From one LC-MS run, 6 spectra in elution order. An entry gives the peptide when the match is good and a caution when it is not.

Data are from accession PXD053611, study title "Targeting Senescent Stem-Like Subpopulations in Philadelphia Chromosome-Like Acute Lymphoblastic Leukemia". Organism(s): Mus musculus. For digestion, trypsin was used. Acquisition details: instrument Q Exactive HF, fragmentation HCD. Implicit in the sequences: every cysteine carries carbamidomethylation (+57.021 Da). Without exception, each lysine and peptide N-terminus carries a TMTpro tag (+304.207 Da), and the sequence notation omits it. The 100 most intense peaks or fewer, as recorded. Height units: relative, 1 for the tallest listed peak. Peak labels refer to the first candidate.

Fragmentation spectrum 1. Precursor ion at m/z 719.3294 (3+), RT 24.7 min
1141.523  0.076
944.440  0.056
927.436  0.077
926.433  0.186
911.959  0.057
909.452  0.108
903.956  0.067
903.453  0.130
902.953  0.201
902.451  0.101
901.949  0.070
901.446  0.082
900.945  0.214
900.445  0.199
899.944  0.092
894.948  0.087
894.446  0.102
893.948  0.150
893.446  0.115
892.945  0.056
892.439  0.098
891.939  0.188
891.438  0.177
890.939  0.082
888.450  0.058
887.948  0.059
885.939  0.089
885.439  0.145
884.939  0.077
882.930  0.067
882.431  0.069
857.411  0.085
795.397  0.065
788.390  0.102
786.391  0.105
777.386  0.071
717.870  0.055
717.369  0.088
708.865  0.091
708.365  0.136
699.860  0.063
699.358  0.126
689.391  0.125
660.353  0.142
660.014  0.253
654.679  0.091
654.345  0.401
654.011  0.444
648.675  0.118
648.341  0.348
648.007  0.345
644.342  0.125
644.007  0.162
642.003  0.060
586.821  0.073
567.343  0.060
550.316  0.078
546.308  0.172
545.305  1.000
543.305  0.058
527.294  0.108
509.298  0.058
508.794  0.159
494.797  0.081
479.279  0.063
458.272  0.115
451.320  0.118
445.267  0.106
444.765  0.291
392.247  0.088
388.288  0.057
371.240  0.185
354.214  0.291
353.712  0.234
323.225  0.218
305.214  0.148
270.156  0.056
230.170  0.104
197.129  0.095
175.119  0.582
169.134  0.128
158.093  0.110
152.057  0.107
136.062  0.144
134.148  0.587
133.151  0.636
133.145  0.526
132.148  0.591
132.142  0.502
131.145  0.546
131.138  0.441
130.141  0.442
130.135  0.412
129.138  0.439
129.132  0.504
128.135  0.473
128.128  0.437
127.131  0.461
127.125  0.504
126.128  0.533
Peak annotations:
  175.12 y1 +R
  371.24 y3 +PV
  458.27 y4 +S
  545.31 y5 +S
  788.39 y7 +QD
  392.25 b1 +S
  479.28 b2 +S
  550.32 b3 +A
  353.71 b4(2+) +R
  158.09 y1-NH3
  354.21 y3-NH3
  527.29 y5-H2O
  857.41 y8-H3PO4
  944.44 y9-H3PO4
  689.39 b4-NH3
  444.77 b6-H3PO4(2+)
  508.79 b7-H3PO4(2+)
  305.21 intact tag
  126.13 tag reporter
  127.13 tag reporter
  127.13 tag reporter
  128.13 tag reporter
  128.14 tag reporter
  129.13 tag reporter
  129.14 tag reporter
  130.14 tag reporter
  130.14 tag reporter
  131.14 tag reporter
  131.15 tag reporter
  132.14 tag reporter
  132.15 tag reporter
  133.15 tag reporter
  133.15 tag reporter
  134.15 tag reporter
  445.27 b6-H3PO4(2+)+i
  509.30 b7-H3PO4(2+)+i
  546.31 y5+i
Plausible peptides:
1. SSARLS(+79.97)QSS(+79.97)QDSSPVR: probable
2. SSARLS(+79.97)QSSQDS(+79.97)SPVR: unlikely
The fragments leave the site open.
Formula: C74[13C]7H141N25[15N]2O37P2 | Monoisotopic mass: 2154.9632 Da | Protein: Histone acetyltransferase KAT7 (Kat7, Q5SVQ0) | Species: Mus musculus | Residues whose order the peaks leave open: L5-S9, Q10-D11, P14-V15

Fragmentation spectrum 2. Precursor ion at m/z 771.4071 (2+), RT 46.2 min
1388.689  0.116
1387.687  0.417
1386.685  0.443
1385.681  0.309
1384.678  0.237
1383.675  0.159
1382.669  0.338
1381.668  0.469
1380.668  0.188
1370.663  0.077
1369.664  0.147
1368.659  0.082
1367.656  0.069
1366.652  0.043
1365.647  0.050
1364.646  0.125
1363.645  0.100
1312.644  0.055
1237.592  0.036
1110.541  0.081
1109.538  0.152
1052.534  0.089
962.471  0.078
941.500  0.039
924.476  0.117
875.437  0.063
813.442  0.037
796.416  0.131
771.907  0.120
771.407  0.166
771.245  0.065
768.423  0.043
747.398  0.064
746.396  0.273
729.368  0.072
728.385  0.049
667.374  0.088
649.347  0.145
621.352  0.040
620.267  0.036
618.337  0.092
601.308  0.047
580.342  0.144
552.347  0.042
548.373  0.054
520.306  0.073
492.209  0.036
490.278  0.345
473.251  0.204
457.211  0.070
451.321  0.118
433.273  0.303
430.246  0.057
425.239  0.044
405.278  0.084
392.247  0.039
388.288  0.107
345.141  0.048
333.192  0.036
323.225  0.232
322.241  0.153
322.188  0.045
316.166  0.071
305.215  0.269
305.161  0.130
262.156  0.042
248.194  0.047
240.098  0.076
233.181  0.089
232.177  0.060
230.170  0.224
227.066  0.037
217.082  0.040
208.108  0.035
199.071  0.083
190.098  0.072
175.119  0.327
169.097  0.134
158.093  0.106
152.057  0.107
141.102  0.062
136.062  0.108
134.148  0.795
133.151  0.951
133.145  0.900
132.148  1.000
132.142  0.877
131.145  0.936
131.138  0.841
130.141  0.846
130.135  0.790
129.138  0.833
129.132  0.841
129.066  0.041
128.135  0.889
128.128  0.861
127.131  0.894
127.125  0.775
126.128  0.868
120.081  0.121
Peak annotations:
  175.12 y1 +R
  322.19 y2 +F
  490.28 y4 +PA
  618.34 y5 +Q
  746.40 y6 +Q
  875.44 y7 +E
  962.47 y8 +S
  1109.54 y9 +F
  433.27 b1 +Q
  580.34 b2 +F
  667.37 b3 +S
  796.42 b4 +E
  924.48 b5 +Q
  1052.53 b6 +Q
  158.09 y1-NH3
  305.16 y2-NH3
  473.25 y4-NH3
  601.31 y5-NH3
  729.37 y6-NH3
  405.28 a1
  552.35 a2
  768.42 a4
  771.41 parent(2+)
  316.17 int. PAF
  345.14 int. SEQ
  492.21 int. FSEQ
  120.08 Imm-F
  305.22 intact tag
  126.13 tag reporter
  127.13 tag reporter
  127.13 tag reporter
  128.13 tag reporter
  128.14 tag reporter
  129.13 tag reporter
  129.14 tag reporter
  130.14 tag reporter
  130.14 tag reporter
  131.14 tag reporter
  131.15 tag reporter
  132.14 tag reporter
  132.15 tag reporter
  133.15 tag reporter
  133.15 tag reporter
  134.15 tag reporter
  747.40 y6+i
  771.91 parent(2+)+i
  1110.54 y9+i
Plausible peptides:
1. QFSEQQPAFR: confident
Formula: C63[13C]7H105N17[15N]2O20 | Monoisotopic mass: 1540.7959 Da | Protein: Volume-regulated anion channel subunit LRRC8C (Lrrc8c, Q8R502) | Species: Mus musculus | Residues whose order the peaks leave open: P7-A8

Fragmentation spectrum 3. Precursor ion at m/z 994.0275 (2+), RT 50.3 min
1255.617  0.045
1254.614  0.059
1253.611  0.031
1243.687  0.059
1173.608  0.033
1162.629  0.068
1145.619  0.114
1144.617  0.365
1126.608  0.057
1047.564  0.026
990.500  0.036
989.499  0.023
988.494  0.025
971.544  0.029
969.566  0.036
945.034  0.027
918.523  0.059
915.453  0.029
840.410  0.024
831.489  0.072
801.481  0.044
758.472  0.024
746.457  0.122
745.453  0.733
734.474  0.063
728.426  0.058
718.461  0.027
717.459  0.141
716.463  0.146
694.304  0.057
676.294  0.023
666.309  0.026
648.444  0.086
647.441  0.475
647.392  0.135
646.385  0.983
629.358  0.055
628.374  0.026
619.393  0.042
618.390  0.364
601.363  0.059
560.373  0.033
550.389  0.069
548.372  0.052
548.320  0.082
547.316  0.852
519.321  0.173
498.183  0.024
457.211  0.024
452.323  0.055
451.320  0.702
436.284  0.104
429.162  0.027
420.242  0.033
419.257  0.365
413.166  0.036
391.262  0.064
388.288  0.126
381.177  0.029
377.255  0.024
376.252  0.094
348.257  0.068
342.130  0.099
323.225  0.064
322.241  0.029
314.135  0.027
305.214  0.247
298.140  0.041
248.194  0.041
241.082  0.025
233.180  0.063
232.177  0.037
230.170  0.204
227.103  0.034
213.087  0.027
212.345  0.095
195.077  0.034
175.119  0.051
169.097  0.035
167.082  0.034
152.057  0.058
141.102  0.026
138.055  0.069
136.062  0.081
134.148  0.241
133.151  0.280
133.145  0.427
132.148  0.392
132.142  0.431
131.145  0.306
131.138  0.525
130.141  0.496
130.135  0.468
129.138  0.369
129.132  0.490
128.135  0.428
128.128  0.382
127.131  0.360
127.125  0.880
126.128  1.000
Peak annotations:
  451.32 y1 +K
  550.39 y2 +V
  647.44 y3 +P
  419.26 b1 +N
  547.32 b2 +Q
  646.39 b3 +V
  745.45 b4 +V
  971.54 b6 +PE
  1173.61 b8 +SD
  716.46 y4-H3PO4
  831.49 y5-H3PO4
  918.52 y6-H3PO4
  1047.56 y7-H3PO4
  1144.62 y8-H3PO4
  1243.69 y9-H3PO4
  628.37 b3-H2O
  629.36 b3-NH3
  728.43 b4-NH3
  391.26 a1
  519.32 a2
  618.39 a3
  717.46 a4
  1145.62 a8
  945.03 parent-H3PO4(2+)
  227.10 int. PE
  314.14 int. PES
  429.16 int. PESD
  305.21 intact tag
  126.13 tag reporter
  127.13 tag reporter
  127.13 tag reporter
  128.13 tag reporter
  128.14 tag reporter
  129.13 tag reporter
  129.14 tag reporter
  130.14 tag reporter
  130.14 tag reporter
  131.14 tag reporter
  131.15 tag reporter
  132.14 tag reporter
  132.15 tag reporter
  133.15 tag reporter
  133.15 tag reporter
  134.15 tag reporter
  452.32 y1+i
  548.32 b2+i
  619.39 a3+i
  647.39 b3+i
  648.44 y3+i
  718.46 a4+i
  746.46 b4+i
Plausible peptides:
1. NQVVPESDS(+79.97)PVK: probable
Formula: C71[13C]14H142N17[15N]4O30P | Monoisotopic mass: 1986.0320 Da | Protein: DNA ligase 1 (Lig1, P37913) | Species: Mus musculus | Residues whose order the peaks leave open: P5-E6, S7-D8

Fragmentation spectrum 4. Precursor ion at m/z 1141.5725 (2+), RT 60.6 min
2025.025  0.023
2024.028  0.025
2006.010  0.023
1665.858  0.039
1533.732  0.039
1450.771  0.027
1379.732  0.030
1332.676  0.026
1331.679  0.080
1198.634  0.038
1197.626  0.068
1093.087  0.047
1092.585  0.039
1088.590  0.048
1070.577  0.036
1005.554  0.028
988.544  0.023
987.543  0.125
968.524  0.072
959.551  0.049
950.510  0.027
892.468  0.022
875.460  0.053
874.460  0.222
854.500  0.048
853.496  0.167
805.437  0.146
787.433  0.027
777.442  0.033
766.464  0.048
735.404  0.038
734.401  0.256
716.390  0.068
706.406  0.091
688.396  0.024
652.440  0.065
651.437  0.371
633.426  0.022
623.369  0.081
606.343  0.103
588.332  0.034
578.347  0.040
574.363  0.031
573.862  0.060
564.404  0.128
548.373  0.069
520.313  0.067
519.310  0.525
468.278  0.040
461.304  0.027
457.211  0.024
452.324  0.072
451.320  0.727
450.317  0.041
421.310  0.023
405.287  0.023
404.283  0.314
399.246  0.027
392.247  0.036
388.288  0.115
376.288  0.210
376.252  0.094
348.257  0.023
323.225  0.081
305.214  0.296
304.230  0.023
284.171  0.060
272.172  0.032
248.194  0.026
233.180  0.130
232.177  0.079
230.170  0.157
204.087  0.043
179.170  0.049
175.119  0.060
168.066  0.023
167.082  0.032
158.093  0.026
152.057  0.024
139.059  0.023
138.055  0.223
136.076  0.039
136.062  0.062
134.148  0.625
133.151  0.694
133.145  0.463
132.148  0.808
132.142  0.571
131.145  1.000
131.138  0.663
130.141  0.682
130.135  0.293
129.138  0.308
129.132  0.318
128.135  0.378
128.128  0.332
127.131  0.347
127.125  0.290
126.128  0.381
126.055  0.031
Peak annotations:
  451.32 y1 +K
  564.40 y2 +I
  651.44 y3 +S
  766.46 y4 +D
  853.50 y5 +S
  968.52 y6 +D
  404.28 b1 +V
  519.31 b2 +D
  606.34 b3 +S
  734.40 b4 +Q
  805.44 b5 +A
  892.47 b6 +S
  1005.55 b7 +I
  633.43 y3-H2O
  950.51 y6-H2O
  1379.73 y10-H3PO4
  1450.77 y11-H3PO4
  1665.86 y13-H3PO4
  588.33 b3-H2O
  716.39 b4-H2O
  787.43 b5-H2O
  874.46 b6-H2O
  987.54 b7-H2O
  1088.59 b8-H3PO4
  1331.68 b10-H3PO4
  1533.73 b12-H3PO4
  376.29 a1
  578.35 a3
  706.41 a4
  777.44 a5
  1092.59 parent-H3PO4(2+)
  305.21 intact tag
  126.13 tag reporter
  127.13 tag reporter
  127.13 tag reporter
  128.13 tag reporter
  128.14 tag reporter
  129.13 tag reporter
  129.14 tag reporter
  130.14 tag reporter
  130.14 tag reporter
  131.14 tag reporter
  131.15 tag reporter
  132.14 tag reporter
  132.15 tag reporter
  133.15 tag reporter
  133.15 tag reporter
  134.15 tag reporter
  405.29 b1+i
  452.32 y1+i
  520.31 b2+i
  652.44 y3+i
  735.40 b4+i
  854.50 y5+i
  875.46 b6-H2O+i
  988.54 b7-H2O+i
  1093.09 parent-H3PO4(2+)+i
  1332.68 b10-H3PO4+i
Plausible peptides:
1. VDSQASIT(+79.97)QDSDSIK: likely
2. VDSQAS(+79.97)ITQDSDSIK: unlikely
The fragments leave the site open.
Protein: Nipped-B-like protein (Nipbl, Q6KCD5) | Species: Mus musculus

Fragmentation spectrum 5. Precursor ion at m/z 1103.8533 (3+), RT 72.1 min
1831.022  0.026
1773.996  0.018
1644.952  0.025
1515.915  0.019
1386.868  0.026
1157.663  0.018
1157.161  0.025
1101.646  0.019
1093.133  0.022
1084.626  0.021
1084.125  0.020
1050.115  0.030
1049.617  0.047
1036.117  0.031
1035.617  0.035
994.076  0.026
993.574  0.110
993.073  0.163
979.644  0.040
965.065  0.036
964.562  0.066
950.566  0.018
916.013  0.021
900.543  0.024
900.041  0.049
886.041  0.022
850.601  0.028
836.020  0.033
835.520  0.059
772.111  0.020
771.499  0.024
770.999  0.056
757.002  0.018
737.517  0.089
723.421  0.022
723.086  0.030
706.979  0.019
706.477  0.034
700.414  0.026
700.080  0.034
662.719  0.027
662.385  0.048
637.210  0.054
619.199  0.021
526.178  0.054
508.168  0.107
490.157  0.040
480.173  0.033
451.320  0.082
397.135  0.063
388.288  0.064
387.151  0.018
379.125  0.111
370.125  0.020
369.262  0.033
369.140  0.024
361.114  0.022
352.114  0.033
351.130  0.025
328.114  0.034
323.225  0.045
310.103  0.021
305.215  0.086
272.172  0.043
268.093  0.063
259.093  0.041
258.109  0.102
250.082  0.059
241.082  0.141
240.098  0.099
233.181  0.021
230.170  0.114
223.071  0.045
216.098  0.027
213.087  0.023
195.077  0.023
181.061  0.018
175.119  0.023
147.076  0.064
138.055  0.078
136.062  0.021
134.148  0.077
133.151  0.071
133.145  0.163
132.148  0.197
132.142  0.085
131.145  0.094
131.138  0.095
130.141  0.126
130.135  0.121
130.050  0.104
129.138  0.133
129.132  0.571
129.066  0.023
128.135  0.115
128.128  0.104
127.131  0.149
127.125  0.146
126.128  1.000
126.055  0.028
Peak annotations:
  147.08 y1 +Q
  737.52 b1 +K
  369.26 b1(2+)
  850.60 b2 +L
  979.64 b3 +E
  706.48 b4(2+) +K
  771.00 b5(2+) +E
  835.52 b6(2+) +E
  900.04 b7(2+) +E
  964.56 b8(2+) +E
  993.07 b9(2+) +G
  1049.62 b10(2+) +I
  1093.13 b11(2+) +S
  1157.16 b12(2+) +Q
  129.07 y1-H2O
  258.11 y2-H2O
  259.09 y2-NH3
  387.15 y3-H2O
  1084.13 b11-H2O(2+)
  305.22 intact tag
  126.13 tag reporter
  127.13 tag reporter
  127.13 tag reporter
  128.13 tag reporter
  128.14 tag reporter
  129.13 tag reporter
  129.14 tag reporter
  130.14 tag reporter
  130.14 tag reporter
  131.14 tag reporter
  131.15 tag reporter
  132.14 tag reporter
  132.15 tag reporter
  133.15 tag reporter
  133.15 tag reporter
  134.15 tag reporter
  706.98 b4(2+)+i
  771.50 b5(2+)+i
  836.02 b6(2+)+i
  900.54 b7(2+)+i
  965.07 b8(2+)+i
  993.57 b9(2+)+i
  994.08 b9(2+)+2i
  1050.12 b10(2+)+i
  1084.63 b11-H2O(2+)+i
  1157.66 b12(2+)+i
Plausible peptides:
1. KLEKEEEEGISQES(+79.97)S(+79.97)EEEQ: probable
Formula: C114[13C]21H222N26[15N]6O58P2 | Monoisotopic mass: 3308.5408 Da | Residues whose order the peaks leave open: E13-E18

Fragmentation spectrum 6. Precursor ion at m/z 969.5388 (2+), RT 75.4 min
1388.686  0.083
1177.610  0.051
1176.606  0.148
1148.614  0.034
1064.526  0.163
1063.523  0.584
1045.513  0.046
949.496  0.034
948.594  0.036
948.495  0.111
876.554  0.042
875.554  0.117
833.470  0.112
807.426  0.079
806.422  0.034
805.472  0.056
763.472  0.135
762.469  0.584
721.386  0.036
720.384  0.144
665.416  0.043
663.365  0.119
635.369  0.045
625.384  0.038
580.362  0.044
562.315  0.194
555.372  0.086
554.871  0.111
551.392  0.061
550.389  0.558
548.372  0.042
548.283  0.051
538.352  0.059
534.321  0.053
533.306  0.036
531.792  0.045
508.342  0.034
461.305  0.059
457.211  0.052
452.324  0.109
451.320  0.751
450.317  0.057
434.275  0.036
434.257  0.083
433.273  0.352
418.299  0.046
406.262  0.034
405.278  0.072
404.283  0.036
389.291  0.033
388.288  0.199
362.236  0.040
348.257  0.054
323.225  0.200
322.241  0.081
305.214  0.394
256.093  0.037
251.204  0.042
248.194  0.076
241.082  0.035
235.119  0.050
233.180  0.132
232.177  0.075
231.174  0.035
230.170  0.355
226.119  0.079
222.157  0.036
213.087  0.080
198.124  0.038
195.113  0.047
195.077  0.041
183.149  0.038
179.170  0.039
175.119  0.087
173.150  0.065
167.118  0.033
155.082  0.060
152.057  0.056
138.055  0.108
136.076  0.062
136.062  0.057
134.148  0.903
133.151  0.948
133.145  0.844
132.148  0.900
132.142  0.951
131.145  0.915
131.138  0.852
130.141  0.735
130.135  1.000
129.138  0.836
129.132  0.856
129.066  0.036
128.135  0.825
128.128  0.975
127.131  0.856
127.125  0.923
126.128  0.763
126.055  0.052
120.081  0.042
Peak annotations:
  451.32 y1 +K
  550.39 y2 +V
  665.42 y3 +D
  762.47 y4 +P
  875.55 y5 +I
  433.27 b1 +Q
  562.32 b2 +E
  663.37 b3 +T
  720.38 b4 +G
  833.47 b5 +I
  948.50 b6 +D
  1063.52 b7 +D
  1176.61 b8 +I
  1388.69 b10 +PD
  1045.51 b7-H2O
  405.28 a1
  534.32 a2
  635.37 a3
  805.47 a5
  1148.61 a8
  213.09 int. PD
  305.21 intact tag
  126.13 tag reporter
  127.13 tag reporter
  127.13 tag reporter
  128.13 tag reporter
  128.14 tag reporter
  129.13 tag reporter
  129.14 tag reporter
  130.14 tag reporter
  130.14 tag reporter
  131.14 tag reporter
  131.15 tag reporter
  132.14 tag reporter
  132.15 tag reporter
  133.15 tag reporter
  133.15 tag reporter
  134.15 tag reporter
  434.28 b1+i
  452.32 y1+i
  551.39 y2+i
  721.39 b4+i
  763.47 y4+i
  876.55 y5+i
  949.50 b6+i
  1064.53 b7+i
  1177.61 b8+i
Plausible peptides:
1. QETGIDDIPDVK: confident
Formula: C72[13C]14H142N16[15N]4O29 | Monoisotopic mass: 1937.0603 Da | Protein: Volume-regulated anion channel subunit LRRC8C (Lrrc8c, Q8R502) | Species: Mus musculus | Residues whose order the peaks leave open: none